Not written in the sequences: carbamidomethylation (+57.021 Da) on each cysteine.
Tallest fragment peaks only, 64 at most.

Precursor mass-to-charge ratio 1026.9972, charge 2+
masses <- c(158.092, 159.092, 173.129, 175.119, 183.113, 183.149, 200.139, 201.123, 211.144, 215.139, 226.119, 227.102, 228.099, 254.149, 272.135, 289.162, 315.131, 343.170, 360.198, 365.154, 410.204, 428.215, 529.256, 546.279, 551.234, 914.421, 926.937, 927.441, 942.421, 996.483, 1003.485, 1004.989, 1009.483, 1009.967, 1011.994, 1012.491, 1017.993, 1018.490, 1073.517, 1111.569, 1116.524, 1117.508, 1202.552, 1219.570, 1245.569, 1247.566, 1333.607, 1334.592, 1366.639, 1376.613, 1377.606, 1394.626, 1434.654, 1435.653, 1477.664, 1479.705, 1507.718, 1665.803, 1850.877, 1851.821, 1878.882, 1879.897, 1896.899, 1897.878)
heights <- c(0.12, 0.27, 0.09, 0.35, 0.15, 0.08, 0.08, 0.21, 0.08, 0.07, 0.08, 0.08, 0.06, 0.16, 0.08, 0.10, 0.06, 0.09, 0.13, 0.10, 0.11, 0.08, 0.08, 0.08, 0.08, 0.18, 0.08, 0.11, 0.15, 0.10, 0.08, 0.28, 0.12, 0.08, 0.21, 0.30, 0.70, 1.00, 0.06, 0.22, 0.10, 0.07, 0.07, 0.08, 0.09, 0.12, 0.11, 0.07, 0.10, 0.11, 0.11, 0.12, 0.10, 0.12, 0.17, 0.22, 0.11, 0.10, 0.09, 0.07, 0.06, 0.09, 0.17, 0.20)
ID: LSASSLTMESFAFLWAGGR, carrying a sodium ion in place of a proton (+21.982 Da) at an undetermined site
Match probability: 0.40
Precursor neutral mass: 2051.980 Da
Annotation:
* 158.092 = y1-NH3
* 159.092 = Imm-W
* 173.129 = a2
* 175.119 = y1
* 183.113 = b2-H2O
* 201.123 = b2
* 215.139 = LT internal
* 254.149 = b3-H2O
* 272.135 = y3-NH3
* 289.162 = y3
* 343.170 = y4-NH3
* 360.198 = y4
* 428.215 = b5-H2O
* 529.256 = y5-NH3
* 546.279 = y5
* 914.421 = a9
* 926.937 = y17^2+
* 927.441 = y17^2+ iso1
* 942.421 = b9
* 1017.993 = prec-H2O^2+
* 1018.490 = prec-NH3^2+
* 1111.569 = y10
* 1219.570 = a12
* 1245.569 = y11-NH3
* 1247.566 = b12
* 1366.639 = a13
* 1376.613 = b13-H2O
* 1377.606 = b13-H2O iso1
* 1394.626 = b13
* 1477.664 = y13-NH3
* 1507.718 = b14
* 1850.877 = a18
* 1878.882 = b18
* 1879.897 = b18 iso1

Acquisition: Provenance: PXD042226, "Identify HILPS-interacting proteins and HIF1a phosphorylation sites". Organism: Homo sapiens. Recorded for this sample: material: in vitro kinase reaction (recombinant GST-HIF1a); treatment: kinase: PLK1 T210D (active). The proteins were cleaved with trypsin. Measured on Q Exactive (HCD).